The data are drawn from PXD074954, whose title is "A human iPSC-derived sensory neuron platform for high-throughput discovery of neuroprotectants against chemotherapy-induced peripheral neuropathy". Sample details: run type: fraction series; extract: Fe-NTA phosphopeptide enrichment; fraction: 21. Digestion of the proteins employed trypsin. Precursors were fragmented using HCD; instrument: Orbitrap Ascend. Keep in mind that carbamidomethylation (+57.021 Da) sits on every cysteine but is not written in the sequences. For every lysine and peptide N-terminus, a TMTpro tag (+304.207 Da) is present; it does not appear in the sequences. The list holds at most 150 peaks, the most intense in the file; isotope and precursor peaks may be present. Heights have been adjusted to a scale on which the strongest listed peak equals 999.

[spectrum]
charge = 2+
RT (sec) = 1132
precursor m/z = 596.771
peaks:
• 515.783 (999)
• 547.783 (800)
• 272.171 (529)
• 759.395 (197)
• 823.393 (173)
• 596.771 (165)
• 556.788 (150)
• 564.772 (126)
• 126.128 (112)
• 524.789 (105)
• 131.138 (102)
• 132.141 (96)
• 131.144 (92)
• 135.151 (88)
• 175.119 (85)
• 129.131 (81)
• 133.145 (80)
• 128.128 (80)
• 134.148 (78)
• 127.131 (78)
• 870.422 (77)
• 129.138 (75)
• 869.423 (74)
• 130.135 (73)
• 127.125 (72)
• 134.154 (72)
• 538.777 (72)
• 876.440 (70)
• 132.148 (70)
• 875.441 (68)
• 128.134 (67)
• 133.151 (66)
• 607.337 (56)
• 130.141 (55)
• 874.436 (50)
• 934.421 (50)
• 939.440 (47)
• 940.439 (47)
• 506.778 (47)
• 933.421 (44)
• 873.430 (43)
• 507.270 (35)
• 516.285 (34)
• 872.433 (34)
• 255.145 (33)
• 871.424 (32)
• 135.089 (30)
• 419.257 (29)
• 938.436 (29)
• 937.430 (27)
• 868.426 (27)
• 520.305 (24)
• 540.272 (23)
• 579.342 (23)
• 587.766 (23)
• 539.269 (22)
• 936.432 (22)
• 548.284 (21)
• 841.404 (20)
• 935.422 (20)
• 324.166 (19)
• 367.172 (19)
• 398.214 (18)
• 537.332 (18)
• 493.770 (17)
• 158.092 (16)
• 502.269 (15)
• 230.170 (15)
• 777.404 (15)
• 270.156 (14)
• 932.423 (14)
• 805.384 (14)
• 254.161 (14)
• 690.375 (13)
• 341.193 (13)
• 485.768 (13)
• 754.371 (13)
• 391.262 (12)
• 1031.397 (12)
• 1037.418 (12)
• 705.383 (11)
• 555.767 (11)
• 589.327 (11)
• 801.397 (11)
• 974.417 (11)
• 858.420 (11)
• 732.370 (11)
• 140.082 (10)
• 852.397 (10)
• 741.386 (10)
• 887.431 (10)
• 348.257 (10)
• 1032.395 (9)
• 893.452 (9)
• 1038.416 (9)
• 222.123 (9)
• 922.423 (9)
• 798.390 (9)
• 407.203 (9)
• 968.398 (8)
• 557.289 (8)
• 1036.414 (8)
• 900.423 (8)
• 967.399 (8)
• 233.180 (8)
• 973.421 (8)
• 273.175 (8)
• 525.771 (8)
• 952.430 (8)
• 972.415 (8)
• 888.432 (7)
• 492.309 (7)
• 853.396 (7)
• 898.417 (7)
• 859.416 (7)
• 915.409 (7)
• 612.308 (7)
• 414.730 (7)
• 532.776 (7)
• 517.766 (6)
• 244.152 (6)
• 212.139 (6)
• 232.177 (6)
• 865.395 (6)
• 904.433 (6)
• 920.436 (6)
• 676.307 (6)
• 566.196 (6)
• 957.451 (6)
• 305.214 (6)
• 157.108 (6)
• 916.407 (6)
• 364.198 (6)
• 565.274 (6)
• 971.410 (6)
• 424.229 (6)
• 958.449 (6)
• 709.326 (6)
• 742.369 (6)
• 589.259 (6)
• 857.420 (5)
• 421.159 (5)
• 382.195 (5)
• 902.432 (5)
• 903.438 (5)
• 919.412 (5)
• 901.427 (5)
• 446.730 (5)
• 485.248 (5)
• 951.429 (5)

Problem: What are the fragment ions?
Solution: y1 at 175.12; y2 at 272.17; b1 at 419.26; b2 at 520.31; b3 at 607.34; b4 at 754.37; y1-H2O at 157.11; y1-NH3 at 158.09; y2-H2O at 254.16; y2-NH3 at 255.15; y3-H3PO4 at 341.19; y3-H2O at 421.16; y6-H3PO4 at 676.31; b3-H2O at 589.33; b4-CH4SO at 690.38; b5-H3PO4 at 823.39; a1 at 391.26; a2 at 492.31; a3 at 579.34; precursor-H3PO4(2+) at 547.78; precursor-CH4SO(2+) at 564.77; precursor-H2O(2+) at 587.77; precursor(2+) at 596.77; intact tag at 305.21; reporter ion at 126.13; reporter ion at 127.13; reporter ion at 127.13; reporter ion at 128.13; reporter ion at 128.13; reporter ion at 129.13; reporter ion at 129.14; reporter ion at 130.14; reporter ion at 130.14; reporter ion at 131.14; reporter ion at 131.14; reporter ion at 132.14; reporter ion at 132.15; reporter ion at 133.15; reporter ion at 133.15; reporter ion at 134.15; reporter ion at 134.15; reporter ion at 135.15; y2 iso1 at 273.18; precursor-H3PO4(2+) iso1 at 548.28; precursor-CH4SO(2+) iso1 at 565.27

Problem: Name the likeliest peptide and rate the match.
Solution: NTSM(+15.99)S(+79.97)PR, confident, 99%

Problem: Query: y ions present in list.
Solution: y1 and y2.